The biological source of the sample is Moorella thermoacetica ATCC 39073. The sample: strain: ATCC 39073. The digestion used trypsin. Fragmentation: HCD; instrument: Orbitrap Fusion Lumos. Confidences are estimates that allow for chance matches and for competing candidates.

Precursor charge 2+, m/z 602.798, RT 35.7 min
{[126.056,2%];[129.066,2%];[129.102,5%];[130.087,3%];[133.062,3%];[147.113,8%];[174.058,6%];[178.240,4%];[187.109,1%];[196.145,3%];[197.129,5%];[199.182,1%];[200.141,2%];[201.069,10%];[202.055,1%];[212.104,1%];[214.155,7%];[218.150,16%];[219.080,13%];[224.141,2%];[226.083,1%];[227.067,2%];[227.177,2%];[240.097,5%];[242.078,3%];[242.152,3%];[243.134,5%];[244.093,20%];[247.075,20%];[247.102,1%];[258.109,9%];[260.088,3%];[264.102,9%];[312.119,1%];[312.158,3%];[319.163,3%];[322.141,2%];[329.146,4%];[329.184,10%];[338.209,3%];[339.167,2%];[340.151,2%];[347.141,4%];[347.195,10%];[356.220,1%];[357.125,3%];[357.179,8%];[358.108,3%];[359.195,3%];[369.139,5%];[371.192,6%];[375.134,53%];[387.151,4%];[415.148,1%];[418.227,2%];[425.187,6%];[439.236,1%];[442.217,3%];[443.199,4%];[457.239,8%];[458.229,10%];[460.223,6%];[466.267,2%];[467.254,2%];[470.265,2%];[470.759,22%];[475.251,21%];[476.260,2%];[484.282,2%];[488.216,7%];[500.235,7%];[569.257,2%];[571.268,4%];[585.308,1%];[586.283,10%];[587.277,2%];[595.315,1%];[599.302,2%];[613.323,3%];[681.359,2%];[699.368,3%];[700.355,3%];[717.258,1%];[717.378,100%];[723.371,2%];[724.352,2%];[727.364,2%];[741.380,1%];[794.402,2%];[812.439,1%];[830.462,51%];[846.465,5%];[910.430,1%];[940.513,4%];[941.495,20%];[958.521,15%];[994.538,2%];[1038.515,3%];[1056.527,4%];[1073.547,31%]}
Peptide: MDQILEQEAK
Posterior probability: 99%
Lower-ranked matches: none
Mods: none
Molecular formula: C50H85N13O19S
Calculated monoisotopic mass: 1203.5805 Da
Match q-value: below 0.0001
Protein: Alkaline shock protein 23 (Maut_01819, A0A1D7XBF3)
Residues: 1-10
Organism: Neomoorella thermoacetica
Order not fixed by the main ion series: L5-E6
Matched peaks: [(129.102, "y1-H2O"), (130.087, "y1-NH3"), (147.113, "y1"), (199.182, "internal-IL-CO"), (200.141, "y2-H2O"), (214.155, "internal-QI-CO"), (218.150, "y2"), (219.080, "a2"), (227.177, "internal-IL"), (240.097, "internal-EQ-H2O"), (242.152, "internal-QI"), (243.134, "internal-LE"), (244.093, "internal-DQ"), (247.075, "b2"), (258.109, "internal-EQ"), (329.146, "internal-QEA"), (329.184, "y3-H2O"), (338.209, "internal-ILE-H2O"), (347.141, "a3"), (347.195, "y3"), (356.220, "internal-ILE"), (357.125, "b3-H2O"), (357.179, "internal-DQI"), (358.108, "b3-NH3"), (359.195, "y6++"), (369.139, "internal-EQE-H2O"), (371.192, "internal-LEQ"), (375.134, "b3"), (387.151, "internal-EQE"), (457.239, "y4-H2O"), (458.229, "y4-NH3"), (460.223, "a4"), (470.759, "y8-H2O++"), (475.251, "y4"), (488.216, "b4"), (500.235, "internal-LEQE"), (586.283, "y5-H2O"), (699.368, "y6-H2O"), (700.355, "y6-NH3"), (717.378, "y6"), (830.462, "y7"), (940.513, "y8-H2O"), (941.495, "y8-NH3"), (958.521, "y8"), (1056.527, "y9-NH3"), (1073.547, "y9")]